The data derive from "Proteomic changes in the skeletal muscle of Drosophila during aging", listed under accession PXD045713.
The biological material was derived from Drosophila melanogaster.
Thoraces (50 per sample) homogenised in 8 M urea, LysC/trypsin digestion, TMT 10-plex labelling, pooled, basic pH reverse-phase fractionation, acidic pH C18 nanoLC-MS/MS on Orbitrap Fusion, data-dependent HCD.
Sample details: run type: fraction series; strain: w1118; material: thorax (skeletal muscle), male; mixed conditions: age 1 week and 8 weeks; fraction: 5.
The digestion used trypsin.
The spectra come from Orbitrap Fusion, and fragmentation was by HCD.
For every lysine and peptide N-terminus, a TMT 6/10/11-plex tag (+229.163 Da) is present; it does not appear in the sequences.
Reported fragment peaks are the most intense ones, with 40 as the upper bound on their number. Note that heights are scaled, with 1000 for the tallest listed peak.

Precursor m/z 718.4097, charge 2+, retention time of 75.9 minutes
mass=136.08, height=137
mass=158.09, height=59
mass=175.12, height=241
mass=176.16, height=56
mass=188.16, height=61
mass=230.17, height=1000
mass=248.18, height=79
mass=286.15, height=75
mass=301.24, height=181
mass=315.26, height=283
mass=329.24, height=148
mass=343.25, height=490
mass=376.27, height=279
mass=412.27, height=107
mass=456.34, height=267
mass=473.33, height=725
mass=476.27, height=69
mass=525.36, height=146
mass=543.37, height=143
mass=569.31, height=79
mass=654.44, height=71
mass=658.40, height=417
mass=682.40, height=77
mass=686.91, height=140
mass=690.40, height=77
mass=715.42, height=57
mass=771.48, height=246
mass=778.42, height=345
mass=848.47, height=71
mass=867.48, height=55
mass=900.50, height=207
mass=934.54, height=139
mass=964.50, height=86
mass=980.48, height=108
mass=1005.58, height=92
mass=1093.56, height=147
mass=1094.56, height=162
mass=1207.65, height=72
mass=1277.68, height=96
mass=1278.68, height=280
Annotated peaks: 175.12 = y1 +R | 778.42 = y6 | 980.48 = y8 +SD | 1093.56 = y9 +L | 343.25 = b1 +L | 456.34 = b2 +L | 543.37 = b3 +S | 658.40 = b4 +D | 771.48 = b5 +L | 934.54 = b6 +Y | 1005.58 = b7 +A | 158.09 = y1-NH3 | 286.15 = y2-NH3 | 525.36 = b3-H2O | 315.26 = a1 | 136.08 = Y immonium | 230.17 = intact tag | 1094.56 = y9+i
ID: LLSDLYAQQR (secure, 99%)
Mods: only the fixed ones | Molecular formula: C61[13C]4H107N16[15N]O19 | Calculated mass: 1434.8034 Da | Intensity explained: 59% | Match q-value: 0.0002 | Residues the ladder does not order: none